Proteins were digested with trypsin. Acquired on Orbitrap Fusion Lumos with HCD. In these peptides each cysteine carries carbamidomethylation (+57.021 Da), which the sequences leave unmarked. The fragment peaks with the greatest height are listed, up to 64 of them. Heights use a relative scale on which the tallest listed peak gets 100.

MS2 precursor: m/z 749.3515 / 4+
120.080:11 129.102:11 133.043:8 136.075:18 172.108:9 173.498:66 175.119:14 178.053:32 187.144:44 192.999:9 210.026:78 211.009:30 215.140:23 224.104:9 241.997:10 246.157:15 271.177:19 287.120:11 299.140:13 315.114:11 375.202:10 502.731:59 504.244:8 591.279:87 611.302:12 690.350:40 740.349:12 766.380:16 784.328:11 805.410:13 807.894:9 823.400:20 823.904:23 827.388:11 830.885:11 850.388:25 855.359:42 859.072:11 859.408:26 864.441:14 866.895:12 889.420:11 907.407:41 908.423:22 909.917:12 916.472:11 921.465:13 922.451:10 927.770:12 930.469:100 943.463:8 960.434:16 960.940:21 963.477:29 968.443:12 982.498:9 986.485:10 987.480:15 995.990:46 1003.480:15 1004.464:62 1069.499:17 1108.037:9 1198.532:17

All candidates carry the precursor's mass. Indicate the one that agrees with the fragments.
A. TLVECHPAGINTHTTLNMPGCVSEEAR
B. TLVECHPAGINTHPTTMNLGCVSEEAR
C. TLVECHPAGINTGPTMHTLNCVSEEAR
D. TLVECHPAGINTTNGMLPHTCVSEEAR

A.

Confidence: 99%
What each peak is: 175.119 [y_1+], 246.157 [y_2+], 375.202 [y_3+], 504.244 [y_4+], 591.279 [y_5+], 690.350 [y_6+], 850.388 [y_7+], 907.407 [y_8+], 1004.464 [y_9+], 502.731 [y_9++], 215.140 [b_2+], 740.349 [b_6+], 908.423 [b_8+], 766.380 [b_14++], 930.469 [b_17++], 995.990 [b_18++], 807.894 [b_15-H2O++], 864.441 [b_16-H2O++], 921.465 [b_17-H2O++], 987.480 [b_18-NH3++], 187.144 [a_2+], 315.114 [int PGC], 133.043 [C(cam) immonium]